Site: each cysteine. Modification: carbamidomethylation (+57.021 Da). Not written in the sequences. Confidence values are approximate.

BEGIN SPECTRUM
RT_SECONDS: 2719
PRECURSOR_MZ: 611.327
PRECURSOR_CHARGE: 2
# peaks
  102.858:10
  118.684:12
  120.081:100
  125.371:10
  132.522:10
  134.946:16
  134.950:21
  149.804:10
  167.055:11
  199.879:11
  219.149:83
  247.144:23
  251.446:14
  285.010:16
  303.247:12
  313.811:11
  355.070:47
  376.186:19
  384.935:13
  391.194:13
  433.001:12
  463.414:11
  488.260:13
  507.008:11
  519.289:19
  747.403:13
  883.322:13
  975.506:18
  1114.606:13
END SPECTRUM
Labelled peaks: 519.29 [y4]; 747.40 [y6 +LD]; 975.51 [y8 +EV]; 488.26 [y8++]; 247.14 [b2 +FV]; 376.19 [b3 +E]; 219.15 [a2]; 120.08 [imm(F)]
Putative peptide: FVEVLDERSK (strong, 90%)
Mods: none
Elemental formula: C54H88N14O18
Explained intensity: 49%
Bond coverage: 4 of 9
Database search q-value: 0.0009
From protein: Small G protein signaling modulator 3 (Sgsm3, Q8VCZ6)
Protein's organism: Mus musculus
Observed mass: 1220.639 Da
Order not shown by the fragments: F1-V2, L5-D6, E7-K10

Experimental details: Taxonomy: Mus musculus. Conditions of this sample: fraction: SAX fraction pH 11. Cleavage enzyme: trypsin. Method used for fragmentation: HCD.